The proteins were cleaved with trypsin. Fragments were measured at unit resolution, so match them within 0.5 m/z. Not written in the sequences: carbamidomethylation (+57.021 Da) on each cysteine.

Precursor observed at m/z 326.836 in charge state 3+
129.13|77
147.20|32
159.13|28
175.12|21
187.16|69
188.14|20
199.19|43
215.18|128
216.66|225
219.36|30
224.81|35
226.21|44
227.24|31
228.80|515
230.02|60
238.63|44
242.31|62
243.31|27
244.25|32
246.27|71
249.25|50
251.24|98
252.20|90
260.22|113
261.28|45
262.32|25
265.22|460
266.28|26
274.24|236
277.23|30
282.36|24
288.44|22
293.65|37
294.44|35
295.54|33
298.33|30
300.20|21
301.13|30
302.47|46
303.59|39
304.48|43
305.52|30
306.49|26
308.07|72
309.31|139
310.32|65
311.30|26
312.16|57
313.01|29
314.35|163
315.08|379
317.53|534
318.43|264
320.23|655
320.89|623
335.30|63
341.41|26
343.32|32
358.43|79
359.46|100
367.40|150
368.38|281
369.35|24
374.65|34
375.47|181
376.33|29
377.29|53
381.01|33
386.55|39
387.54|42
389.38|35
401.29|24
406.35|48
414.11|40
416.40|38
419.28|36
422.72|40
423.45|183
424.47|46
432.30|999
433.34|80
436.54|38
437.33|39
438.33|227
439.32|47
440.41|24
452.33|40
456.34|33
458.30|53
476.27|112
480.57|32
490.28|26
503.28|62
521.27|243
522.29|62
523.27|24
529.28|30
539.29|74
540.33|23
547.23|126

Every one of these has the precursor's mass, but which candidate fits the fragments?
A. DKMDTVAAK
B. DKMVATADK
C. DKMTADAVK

C, which is DKMTADAVK.

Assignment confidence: 99%
Fragment annotation: 147.20 y1, 246.27 y2, 317.53 y3, 216.66 y4++, 368.38 y7++, 476.27 b4, 547.23 b5, 274.24 b5++, 367.40 b7++, 423.45 y8-H2O++, 265.22 b5-H2O++, 432.30 y4 or y8++, 320.89 precursor-H2O+++